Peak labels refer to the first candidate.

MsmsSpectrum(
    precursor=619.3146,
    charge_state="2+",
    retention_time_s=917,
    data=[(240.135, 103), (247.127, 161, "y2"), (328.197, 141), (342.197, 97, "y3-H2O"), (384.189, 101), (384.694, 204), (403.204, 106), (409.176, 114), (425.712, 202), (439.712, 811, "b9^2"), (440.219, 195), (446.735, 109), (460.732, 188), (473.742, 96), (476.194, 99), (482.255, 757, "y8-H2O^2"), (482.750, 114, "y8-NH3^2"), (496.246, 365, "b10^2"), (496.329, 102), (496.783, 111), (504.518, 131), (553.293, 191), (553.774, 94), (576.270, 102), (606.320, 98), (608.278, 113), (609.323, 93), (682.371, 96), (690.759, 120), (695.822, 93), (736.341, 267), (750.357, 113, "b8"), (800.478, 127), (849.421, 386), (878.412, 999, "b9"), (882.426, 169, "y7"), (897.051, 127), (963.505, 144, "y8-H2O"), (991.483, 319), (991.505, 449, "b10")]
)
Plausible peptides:
  AAGGVEHQQLLD [fairly high]
Mass error: +3.9 ppm | Backbone bonds with an ion: 4 of 11 | Protein match: Cytochrome b-c1 complex subunit 1, mitochondrial (Uqcrc1, Q9CZ13) | Precursor neutral mass: 1236.615 Da | Stretches of unproven order: A1-V5, E6-Q8, L11-D12

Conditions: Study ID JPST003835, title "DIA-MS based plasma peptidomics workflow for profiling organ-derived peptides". Organism: Mus musculus. Experimental condition: material: cerebellum; extract: endogenous peptide extract. Enzyme: none (no digestion step). Measured on timsTOF HT.